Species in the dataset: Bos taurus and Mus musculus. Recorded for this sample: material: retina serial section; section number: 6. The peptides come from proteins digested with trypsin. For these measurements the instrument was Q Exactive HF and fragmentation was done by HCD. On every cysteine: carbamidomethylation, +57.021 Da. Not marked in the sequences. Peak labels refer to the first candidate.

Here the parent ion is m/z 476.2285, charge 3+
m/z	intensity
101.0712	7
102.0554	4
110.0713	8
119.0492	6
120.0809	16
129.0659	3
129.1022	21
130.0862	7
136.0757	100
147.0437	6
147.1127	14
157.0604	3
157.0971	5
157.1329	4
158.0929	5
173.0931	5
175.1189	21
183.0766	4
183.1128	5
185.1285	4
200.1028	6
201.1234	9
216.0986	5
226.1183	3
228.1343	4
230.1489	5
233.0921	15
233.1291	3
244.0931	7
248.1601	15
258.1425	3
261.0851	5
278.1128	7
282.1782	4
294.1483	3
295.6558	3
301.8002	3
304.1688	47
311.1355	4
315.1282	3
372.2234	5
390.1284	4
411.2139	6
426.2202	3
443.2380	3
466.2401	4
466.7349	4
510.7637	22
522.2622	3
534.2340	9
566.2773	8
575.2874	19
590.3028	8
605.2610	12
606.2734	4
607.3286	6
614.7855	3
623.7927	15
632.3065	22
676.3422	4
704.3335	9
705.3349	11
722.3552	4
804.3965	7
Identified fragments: imm. Q = 101.0712; imm. E = 102.0554; imm. F = 120.0809; imm. Y = 136.0757; y1-NH3 = 158.0929; y1 = 175.1189; internal AQ = 200.1028; internal NE-CO = 216.0986; internal QV = 228.1343; internal NE = 244.0931; b2-NH3 = 261.0851; b2 = 278.1128; y4-NH3++ = 295.6558; y4++ = 304.1688; internal NEA = 315.1282; b3-NH3 = 390.1284; y6++ = 411.2139; y3-NH3 = 443.2380; y7-H2O++ = 466.2401; y7-NH3++ = 466.7349; y8++ = 510.7637; y9-H2O++ = 566.2773; y9++ = 575.2874; y4-NH3 = 590.3028; y4 = 607.3286; y10-NH3++ = 623.7927; y10++ = 632.3065; y5-NH3 = 705.3349; y5 = 722.3552; y6-NH3 = 804.3965
Plausible peptides: {"YNEAQVDFRER": "99%"}
Modifications: none
Elemental formula: C61H91N19O21